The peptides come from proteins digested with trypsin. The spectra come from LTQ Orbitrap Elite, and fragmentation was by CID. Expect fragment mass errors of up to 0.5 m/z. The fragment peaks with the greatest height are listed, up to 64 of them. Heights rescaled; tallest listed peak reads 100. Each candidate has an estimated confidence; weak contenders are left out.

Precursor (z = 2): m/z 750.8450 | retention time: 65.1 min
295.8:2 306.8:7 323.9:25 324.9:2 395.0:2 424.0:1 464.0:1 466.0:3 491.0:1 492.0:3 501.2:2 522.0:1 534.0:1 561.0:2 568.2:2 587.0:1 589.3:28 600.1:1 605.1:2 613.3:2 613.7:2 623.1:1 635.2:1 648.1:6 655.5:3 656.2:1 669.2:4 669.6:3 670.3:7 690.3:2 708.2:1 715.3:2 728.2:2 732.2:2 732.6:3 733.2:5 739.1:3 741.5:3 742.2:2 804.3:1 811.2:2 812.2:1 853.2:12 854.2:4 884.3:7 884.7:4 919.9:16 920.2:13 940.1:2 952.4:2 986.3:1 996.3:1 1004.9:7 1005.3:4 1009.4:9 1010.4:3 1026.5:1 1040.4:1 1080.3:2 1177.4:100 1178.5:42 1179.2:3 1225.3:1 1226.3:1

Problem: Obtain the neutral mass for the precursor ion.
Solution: Computed: 1499.675 Da. Method: (m/z − 1.00728) × 2.

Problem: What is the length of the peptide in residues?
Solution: Number of residues: 12.

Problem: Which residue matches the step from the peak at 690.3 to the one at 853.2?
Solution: The residue matching the gap of 162.9 is tyrosine (Y), residue mass 163.1.

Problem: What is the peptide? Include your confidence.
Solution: YC(+57.02)PAGVYEWVEK
Assignment confidence: almost certain, 99%
Alternative assignments: -

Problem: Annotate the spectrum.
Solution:
690.3 y5
853.2 y6
1009.4 y8
1177.4 y10
589.3 y10²⁺
669.2 y11²⁺
323.9 b2
492.0 b4
648.1 b6
854.2 y6 M+1
1010.4 y8 M+1
1178.5 y10 M+1